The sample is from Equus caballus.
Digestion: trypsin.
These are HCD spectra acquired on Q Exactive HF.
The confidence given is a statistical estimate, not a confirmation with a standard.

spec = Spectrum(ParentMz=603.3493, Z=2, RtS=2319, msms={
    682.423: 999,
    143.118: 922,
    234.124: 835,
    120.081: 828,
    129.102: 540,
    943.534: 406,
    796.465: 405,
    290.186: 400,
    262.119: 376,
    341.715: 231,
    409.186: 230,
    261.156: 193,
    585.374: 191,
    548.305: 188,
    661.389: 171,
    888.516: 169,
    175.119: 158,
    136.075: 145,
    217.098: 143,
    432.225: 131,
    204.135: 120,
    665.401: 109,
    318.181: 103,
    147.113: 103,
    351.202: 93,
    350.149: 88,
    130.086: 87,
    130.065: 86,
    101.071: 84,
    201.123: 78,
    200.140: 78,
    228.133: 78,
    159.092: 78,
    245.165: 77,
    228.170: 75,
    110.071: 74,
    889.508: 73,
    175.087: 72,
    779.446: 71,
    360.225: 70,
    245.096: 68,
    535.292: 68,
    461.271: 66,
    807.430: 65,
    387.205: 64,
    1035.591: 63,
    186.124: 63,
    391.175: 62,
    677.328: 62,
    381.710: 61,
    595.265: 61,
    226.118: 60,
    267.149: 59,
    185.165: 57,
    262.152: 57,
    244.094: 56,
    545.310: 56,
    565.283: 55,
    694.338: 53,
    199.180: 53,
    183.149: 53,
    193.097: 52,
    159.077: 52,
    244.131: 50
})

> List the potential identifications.
(cam)-LFNIISTVNK (prob. 90%)

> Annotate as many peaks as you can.
143.118 [a1], 120.081 [Imm-F], 129.102 [y1-H2O], 290.186 [a2], 261.156 [y2], 548.305 [y5], 661.389 [y6], 888.516 [y8], 432.225 [b3], 318.181 [b2], 147.113 [y1], 130.086 [y1-NH3], 360.225 [y3], 461.271 [y4], 1035.591 [y9], 545.310 [b4], 244.131 [y2-NH3]

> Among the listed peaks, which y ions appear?
y1, y2, y3, y4, y5, y6, y8 and y9.

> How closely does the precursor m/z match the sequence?
Compared with the calculated m/z (603.3481), the error amounts to +2.1 ppm.